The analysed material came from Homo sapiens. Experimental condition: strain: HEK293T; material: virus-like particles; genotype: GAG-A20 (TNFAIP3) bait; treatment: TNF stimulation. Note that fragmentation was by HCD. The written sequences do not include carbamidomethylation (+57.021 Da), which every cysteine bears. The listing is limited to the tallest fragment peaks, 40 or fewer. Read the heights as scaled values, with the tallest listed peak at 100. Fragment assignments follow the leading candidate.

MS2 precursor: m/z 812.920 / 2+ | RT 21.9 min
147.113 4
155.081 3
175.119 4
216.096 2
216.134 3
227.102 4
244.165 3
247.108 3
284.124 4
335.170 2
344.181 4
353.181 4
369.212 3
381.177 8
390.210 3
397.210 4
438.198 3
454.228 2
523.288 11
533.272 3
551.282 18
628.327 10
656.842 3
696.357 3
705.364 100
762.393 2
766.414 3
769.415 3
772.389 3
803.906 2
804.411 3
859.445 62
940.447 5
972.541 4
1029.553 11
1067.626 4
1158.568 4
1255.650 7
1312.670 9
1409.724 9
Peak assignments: 155.081 -> internal PG, 175.119 -> y1, 216.096 -> internal GAS, 216.134 -> b2, 227.102 -> internal PE, 284.124 -> internal GPE, 353.181 -> b4-NH3, 381.177 -> internal PGPE, 390.210 -> y4, 397.210 -> internal PEGL, 438.198 -> internal PGPEG, 551.282 -> internal PGPEGL, 628.327 -> y13 2+, 656.842 -> y14 2+, 696.357 -> y15-H2O 2+, 705.364 -> y7, 762.393 -> y8, 766.414 -> b8, 769.415 -> y16 2+, 804.411 -> p-NH3 2+, 859.445 -> y9, 972.541 -> y10, 1029.553 -> y11, 1255.650 -> y13, 1312.670 -> y14, 1409.724 -> y15
Putative peptide: SKPGPEGLPGMALGASR
How sure: probable
Elemental formula: C69H117N21O22S; Calculated monoisotopic mass: 1623.8403 Da; Share of listed intensity explained: 85%; Bond coverage: 11 of 16; Neutral mass: 1623.825 Da